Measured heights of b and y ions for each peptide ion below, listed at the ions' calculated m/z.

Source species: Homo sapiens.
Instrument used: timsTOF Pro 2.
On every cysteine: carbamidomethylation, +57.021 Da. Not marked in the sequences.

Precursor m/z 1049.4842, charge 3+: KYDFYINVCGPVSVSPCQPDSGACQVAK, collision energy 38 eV
(317.218,32) [y3]  (522.263,65) [b8++]
(554.261,14) [b4]  (709.314,48) [y13++]
(717.324,87) [b5]  (733.366,38) [y7]
(752.830,39) [y14++]  (820.398,32) [y8]
(821.900,58) [b14++]  (830.408,33) [b6]
(845.880,68) [y16++]  (865.416,35) [b15++]
(943.940,34) [y18++]  (944.451,43) [b7]
(972.451,90) [y19++]  (1032.478,51) [y10]
(1043.520,72) [b8]  (1052.466,27) [y20++]
(1057.987,37) [b18++]  (1159.022,44) [y22++]
(1160.536,100) [y11]  (1203.550,43) [b9]
(1215.564,28) [y23++]  (1417.620,75) [y13]
(1456.693,32) [b12]  (1504.652,51) [y14]
(1543.725,28) [b13]  (1603.720,51) [y15]
(1642.793,27) [b14]  (1690.752,13) [y16]

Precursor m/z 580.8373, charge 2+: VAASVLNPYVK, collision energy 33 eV
(242.150,7) [b3]  (246.181,5) [y2]
(329.182,15) [b4]  (409.245,13) [y3]
(506.297,100) [y4]  (620.340,46) [y5]
(655.377,3) [b7]  (733.424,41) [y6]
(832.493,20) [y7]  (919.525,29) [y8]
(990.562,33) [y9]  (1061.599,15) [y10]

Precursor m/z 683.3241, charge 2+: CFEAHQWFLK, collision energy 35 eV
(260.197,47) [y2]  (308.106,63) [b2]
(407.265,13) [y3]  (437.149,100) [b3]
(508.186,30) [b4]  (593.345,71) [y4]
(645.245,14) [b5]  (721.403,68) [y5]
(773.304,56) [b6]  (858.462,47) [y6]
(929.499,44) [y7]  (1058.542,61) [y8]
(1106.451,62) [b8]  (1205.610,28) [y9]